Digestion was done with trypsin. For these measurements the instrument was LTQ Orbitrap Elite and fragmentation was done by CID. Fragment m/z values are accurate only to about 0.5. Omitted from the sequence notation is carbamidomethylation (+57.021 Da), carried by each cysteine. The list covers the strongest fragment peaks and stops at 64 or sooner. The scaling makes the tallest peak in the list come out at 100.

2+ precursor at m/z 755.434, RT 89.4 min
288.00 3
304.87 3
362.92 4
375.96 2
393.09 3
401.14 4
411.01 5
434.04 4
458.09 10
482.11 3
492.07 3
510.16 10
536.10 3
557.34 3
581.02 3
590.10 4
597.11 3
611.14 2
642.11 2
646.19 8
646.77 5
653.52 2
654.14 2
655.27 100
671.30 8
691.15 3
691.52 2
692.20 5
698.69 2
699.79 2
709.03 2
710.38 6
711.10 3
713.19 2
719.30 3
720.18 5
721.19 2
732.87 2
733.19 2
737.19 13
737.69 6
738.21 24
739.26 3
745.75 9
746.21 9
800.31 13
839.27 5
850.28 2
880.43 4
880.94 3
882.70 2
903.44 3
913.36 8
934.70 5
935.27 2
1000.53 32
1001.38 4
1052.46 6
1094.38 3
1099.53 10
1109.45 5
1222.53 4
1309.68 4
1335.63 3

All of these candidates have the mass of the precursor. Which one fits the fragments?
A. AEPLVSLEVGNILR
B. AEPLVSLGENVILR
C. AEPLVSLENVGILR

(C)

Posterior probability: 99%
Peak identities:
y2 288.00
b4-H2O 393.09
y3 401.14
b4 411.01
y4 458.09
a5 482.11
b5-H2O 492.07
b5 510.16
y5 557.34
b6 597.11
y12²⁺ 655.27
y6 671.30
b7-H2O 692.20
b7 710.38
prec-H2O²⁺ 746.21
y7 800.31
b8 839.27
y8 913.36
b9-H2O 935.27
y9 1000.53
y9 iso1 1001.38
b10 1052.46
y10 1099.53
b11 1109.45
b12 1222.53
y12 1309.68
b13 1335.63